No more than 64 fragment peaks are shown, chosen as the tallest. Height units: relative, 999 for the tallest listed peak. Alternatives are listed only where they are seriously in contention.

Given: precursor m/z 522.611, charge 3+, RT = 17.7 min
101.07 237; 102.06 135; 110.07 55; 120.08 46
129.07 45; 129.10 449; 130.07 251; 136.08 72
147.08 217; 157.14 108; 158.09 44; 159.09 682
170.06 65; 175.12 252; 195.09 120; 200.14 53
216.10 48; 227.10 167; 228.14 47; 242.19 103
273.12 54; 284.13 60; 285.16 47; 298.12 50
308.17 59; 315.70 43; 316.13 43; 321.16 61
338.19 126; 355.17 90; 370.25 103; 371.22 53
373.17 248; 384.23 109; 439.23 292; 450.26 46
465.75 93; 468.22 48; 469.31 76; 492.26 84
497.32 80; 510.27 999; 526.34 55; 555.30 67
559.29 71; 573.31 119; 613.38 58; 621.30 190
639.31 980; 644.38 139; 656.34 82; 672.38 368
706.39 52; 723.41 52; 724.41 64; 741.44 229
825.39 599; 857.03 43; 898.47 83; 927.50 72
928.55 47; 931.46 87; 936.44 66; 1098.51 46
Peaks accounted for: 101.07: imm(Q); 102.06: imm(E); 136.08: imm(Y); 158.09: y1-NH3; 159.09: imm(W); 175.12: y1; 200.14: int. QV-CO; 216.10: int. SQ; 228.14: int. QV; 242.19: b2; 273.12: int. GSQ; 285.16: int. QVG; 298.12: int. WE-H2O; 316.13: int. WE; 321.16: y2-NH3; 338.19: y2; 370.25: b3; 371.22: b7^2; 439.23: y3; 468.22: y7-H2O^2; 469.31: b4; 492.26: y4-H2O; 510.27: y4; 526.34: b5; 555.30: b10-H2O^2; 613.38: b6; 621.30: y5-H2O; 639.31: y5; 723.41: b7-H2O; 724.41: b7-NH3; 741.44: b7; 825.39: y6; 927.50: b8; 936.44: y7-NH3
Peptide call: IKQVGSQWEATYR [98%]
Modifications: none
Elemental formula: C70H108N20O21
Cleavages seen: 11 of 12
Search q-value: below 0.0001
Observed mass: 1564.811 Da

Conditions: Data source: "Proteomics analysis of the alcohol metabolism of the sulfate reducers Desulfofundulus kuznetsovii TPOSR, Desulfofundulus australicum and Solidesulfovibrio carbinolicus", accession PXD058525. Recorded for this sample: material: cells; genotype: wild type; treatment: electron donor: ethanol; dose: 20 mM; medium: sulfate basal medium with cobalt and vitamin B12; time: mid-exponential phase. The enzyme used for digestion was trypsin. The peptide ions were fragmented by HCD; the mass spectrometer was Orbitrap Exploris 480.